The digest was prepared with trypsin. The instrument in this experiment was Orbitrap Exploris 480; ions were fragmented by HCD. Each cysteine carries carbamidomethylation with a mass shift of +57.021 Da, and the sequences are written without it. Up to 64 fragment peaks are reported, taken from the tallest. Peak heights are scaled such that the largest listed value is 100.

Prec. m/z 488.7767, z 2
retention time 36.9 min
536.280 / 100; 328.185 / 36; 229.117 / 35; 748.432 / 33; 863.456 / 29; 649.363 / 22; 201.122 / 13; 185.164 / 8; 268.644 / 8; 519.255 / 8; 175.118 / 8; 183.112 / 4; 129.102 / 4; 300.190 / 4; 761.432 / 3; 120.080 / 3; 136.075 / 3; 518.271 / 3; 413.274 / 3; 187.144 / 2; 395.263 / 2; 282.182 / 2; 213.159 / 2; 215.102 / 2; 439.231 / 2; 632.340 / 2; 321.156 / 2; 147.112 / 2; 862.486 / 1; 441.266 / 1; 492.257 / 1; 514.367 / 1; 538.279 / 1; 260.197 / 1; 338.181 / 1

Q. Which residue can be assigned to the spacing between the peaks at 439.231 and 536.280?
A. Difference 97.049, in line with proline (P) (residue mass 97.053).

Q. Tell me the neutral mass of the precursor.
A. 975.539 Da, the result of (m/z minus 1.00728) times 2.

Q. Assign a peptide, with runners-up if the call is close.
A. IDVIPTYR
ID confidence: very high

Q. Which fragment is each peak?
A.
y4: 536.280
b3: 328.185
b2: 229.117
y6: 748.432
y7: 863.456
y5: 649.363
a2: 201.122
int. VI-CO: 185.164
y4 2+: 268.644
y4-NH3: 519.255
y1: 175.118
a3: 300.190
imm(Y): 136.075
y4-H2O: 518.271
a4: 413.274
int. VI: 213.159
int. DV: 215.102
y3: 439.231
y5-NH3: 632.340
y2-NH3: 321.156
b4: 441.266
y2: 338.181